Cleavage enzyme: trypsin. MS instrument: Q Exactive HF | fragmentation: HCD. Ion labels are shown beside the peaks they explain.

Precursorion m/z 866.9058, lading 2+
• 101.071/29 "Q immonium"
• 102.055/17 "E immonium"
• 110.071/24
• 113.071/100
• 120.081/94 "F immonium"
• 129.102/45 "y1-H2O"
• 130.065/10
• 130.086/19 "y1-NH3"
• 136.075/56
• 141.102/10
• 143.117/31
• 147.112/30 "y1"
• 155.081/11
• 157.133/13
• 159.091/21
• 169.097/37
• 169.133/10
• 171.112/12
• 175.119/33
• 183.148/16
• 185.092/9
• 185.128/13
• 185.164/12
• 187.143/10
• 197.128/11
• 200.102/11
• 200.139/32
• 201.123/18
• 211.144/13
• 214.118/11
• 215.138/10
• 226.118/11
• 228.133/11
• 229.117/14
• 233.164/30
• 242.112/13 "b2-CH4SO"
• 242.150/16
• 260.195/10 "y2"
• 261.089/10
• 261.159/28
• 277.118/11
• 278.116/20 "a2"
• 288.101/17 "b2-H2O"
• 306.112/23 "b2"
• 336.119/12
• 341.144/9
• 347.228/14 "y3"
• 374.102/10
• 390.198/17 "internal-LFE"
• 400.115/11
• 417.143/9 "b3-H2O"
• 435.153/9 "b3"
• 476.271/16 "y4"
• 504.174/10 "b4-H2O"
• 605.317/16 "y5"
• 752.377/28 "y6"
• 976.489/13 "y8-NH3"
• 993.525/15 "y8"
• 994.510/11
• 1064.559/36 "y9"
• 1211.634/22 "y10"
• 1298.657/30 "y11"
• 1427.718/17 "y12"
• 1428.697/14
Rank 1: [Carbamidomethyl]-M[Oxidation]TESFAQLFEESLK (70%)
Precursor neutral mass: 1731.797 Da